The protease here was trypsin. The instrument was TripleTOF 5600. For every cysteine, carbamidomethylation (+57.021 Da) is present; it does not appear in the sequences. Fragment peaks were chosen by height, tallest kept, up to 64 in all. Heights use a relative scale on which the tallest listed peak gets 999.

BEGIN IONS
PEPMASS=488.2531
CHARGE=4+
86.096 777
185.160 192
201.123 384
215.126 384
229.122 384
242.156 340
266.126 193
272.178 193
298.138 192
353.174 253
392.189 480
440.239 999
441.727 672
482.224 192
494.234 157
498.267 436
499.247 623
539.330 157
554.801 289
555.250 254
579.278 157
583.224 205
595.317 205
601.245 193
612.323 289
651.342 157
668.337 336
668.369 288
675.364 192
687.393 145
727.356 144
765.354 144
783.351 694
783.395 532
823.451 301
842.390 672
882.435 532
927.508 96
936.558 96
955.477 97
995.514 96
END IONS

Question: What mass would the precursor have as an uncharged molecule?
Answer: By the relation M = (m/z − 1.00728) × 4, M is 1948.983 Da.

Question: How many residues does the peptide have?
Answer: 16 residues in total.

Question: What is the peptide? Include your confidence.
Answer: LQQELDDLLVDLDHQR
Certainty: 0.99
Other contenders: none

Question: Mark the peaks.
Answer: imm L/I 86.096, b3-NH3 353.174, y6++ 392.189, y3 440.239, y7++ 441.727, b4-NH3 482.224, int. LDHQ 494.234, y8++ 498.267, b4 499.247, y9++ 554.801, y4 555.250, b5-NH3 595.317, b5 612.323, y5 668.337, b6 727.356, y6-H2O 765.354, b7 842.390, y7 882.435, b8 955.477, y8 995.514

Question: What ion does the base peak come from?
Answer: m/z 440.239 is identified as y3, representing the last 3 residues (HQR), charge 1+.

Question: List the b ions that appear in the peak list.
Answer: b4, b5, b6, b7 and b8.